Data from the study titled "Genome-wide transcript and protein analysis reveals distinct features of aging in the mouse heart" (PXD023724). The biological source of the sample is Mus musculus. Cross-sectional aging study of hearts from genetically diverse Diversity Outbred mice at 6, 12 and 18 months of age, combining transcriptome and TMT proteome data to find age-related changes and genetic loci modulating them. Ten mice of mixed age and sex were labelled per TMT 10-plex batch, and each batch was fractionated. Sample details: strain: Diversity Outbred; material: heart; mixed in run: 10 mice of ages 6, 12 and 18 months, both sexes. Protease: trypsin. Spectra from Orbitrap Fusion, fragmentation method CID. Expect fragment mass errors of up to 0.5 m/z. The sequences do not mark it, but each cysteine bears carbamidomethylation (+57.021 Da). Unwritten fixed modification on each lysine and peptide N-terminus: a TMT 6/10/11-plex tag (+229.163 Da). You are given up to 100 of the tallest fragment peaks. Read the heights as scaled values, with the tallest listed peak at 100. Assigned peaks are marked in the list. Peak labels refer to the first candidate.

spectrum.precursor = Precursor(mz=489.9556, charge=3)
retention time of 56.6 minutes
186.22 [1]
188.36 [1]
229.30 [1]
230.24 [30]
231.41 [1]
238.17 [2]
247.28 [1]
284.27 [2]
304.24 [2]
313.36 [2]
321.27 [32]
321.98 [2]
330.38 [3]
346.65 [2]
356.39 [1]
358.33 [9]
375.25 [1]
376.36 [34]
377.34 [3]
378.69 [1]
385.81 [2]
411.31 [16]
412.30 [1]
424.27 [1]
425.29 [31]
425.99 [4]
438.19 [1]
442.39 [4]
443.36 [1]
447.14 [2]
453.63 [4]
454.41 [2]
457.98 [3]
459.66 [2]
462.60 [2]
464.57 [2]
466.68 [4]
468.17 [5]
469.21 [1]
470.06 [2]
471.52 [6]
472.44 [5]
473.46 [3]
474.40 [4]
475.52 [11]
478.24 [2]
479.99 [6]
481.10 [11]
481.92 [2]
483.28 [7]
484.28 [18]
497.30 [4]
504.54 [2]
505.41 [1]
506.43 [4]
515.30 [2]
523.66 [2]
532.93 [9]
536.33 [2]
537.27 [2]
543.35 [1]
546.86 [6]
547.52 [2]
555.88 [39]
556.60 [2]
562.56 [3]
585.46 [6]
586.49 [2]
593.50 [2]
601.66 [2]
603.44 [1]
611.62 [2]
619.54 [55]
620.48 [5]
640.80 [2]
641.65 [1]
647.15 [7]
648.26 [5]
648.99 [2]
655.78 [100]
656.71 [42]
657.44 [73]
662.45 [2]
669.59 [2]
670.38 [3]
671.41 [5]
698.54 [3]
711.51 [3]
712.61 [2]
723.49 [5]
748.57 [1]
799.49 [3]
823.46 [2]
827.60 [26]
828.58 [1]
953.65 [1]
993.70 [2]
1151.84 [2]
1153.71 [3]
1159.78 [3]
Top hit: not identified